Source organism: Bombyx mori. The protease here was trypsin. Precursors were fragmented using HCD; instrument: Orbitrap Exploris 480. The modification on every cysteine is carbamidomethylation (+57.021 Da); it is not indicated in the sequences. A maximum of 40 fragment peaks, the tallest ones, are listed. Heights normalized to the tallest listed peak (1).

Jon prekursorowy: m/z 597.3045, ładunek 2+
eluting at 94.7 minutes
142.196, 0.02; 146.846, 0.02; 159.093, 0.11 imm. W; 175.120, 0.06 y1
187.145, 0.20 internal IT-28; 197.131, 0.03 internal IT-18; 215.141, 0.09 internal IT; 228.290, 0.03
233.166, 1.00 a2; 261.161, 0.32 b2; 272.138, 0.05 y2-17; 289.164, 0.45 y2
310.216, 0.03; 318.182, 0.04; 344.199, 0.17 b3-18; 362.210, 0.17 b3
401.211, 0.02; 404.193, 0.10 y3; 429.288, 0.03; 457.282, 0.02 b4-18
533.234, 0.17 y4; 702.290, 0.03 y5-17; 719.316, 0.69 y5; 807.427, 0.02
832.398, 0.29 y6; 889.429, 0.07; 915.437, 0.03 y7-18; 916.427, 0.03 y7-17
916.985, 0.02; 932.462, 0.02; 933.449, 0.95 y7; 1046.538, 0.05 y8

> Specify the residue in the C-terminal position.
R, that is, arginine.

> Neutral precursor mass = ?
Take the m/z, subtract 1.00728, multiply what remains by 2, and you get 1192.594 Da.

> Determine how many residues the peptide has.
Number of residues: 9.

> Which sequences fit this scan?
FITLWEDNR (very high)

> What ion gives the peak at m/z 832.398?
It is y6 at m/z 832.398: the last 6 residues (LWEDNR), charge 1+.

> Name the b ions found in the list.
b2 and b3.

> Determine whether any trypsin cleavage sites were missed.
None were missed.

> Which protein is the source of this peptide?
Uncharacterized protein (A0A8R1WFA7), residues 151 to 159.